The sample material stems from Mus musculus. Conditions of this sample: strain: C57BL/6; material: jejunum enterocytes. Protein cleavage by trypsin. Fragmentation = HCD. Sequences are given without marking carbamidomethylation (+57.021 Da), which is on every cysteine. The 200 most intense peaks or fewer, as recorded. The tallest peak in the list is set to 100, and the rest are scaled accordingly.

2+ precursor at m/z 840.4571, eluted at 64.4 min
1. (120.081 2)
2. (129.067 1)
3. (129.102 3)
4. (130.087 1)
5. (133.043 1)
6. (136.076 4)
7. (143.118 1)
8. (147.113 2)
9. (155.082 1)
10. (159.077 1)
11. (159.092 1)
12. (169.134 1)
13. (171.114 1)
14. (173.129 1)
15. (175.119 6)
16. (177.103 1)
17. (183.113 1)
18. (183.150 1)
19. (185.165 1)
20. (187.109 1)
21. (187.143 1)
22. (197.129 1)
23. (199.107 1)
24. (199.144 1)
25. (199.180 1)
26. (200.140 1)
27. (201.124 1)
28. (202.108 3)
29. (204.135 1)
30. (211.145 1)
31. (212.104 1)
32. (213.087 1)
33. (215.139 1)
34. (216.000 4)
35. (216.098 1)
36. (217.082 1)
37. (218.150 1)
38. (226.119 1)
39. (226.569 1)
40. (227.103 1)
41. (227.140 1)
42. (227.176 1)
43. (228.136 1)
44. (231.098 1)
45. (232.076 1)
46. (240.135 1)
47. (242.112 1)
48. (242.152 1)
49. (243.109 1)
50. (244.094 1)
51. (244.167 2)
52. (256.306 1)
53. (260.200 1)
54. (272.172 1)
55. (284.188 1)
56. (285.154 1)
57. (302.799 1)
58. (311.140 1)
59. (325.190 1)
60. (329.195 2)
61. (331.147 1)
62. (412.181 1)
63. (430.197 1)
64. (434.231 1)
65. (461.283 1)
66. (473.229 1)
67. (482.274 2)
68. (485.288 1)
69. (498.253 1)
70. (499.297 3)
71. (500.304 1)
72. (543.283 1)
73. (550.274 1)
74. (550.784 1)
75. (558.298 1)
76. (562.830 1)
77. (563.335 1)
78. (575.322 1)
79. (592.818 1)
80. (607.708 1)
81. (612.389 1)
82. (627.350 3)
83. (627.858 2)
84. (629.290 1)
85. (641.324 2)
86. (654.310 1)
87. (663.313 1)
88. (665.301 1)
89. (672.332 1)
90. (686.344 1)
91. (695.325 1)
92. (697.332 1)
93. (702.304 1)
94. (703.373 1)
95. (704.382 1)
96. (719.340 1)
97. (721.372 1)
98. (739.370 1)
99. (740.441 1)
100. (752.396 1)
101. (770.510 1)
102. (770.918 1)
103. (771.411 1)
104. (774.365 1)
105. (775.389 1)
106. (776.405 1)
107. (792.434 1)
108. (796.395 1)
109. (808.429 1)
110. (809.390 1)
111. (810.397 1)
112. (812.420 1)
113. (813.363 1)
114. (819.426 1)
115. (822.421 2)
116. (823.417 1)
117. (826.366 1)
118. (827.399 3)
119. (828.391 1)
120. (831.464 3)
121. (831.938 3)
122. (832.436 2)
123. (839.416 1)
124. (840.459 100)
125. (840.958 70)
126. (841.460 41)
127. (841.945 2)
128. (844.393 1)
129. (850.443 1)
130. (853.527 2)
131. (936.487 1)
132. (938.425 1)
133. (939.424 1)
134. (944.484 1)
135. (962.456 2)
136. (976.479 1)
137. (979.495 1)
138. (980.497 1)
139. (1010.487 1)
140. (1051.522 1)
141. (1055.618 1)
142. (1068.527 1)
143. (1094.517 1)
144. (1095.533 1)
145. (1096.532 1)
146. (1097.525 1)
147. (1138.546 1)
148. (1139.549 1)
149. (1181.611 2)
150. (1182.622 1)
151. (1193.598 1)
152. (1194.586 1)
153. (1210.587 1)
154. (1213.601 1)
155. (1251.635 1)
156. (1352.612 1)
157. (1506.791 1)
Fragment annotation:
  175.119 y1+
  499.297 y4+
  612.389 y5+
  853.527 y7+
  562.830 y9++
  627.350 y10++
  770.918 y13++
  227.140 b2+
  827.399 b7+
  1068.527 b9+
  1181.611 b10+
  482.274 y4-NH3+
  695.325 b6-NH3+
  809.390 b7-H2O+
  938.425 b8-NH3+
  1051.522 b9-NH3+
  199.144 a2+
  831.464 p-H2O++
  831.938 p-NH3++
  840.459 p++
  325.190 internal LPN
  500.304 y4+ 13C
  563.335 y9++ 13C
  810.397 b7-H2O+ 13C
  832.436 p-NH3++ 13C
  840.958 p++ 13C
  841.460 p++ 13C2
  939.424 b8-NH3+ 13C
  1182.622 b10+ 13C
Top candidate: (+26)-LSAEERDQLLPNLR
Confidence in the match: possible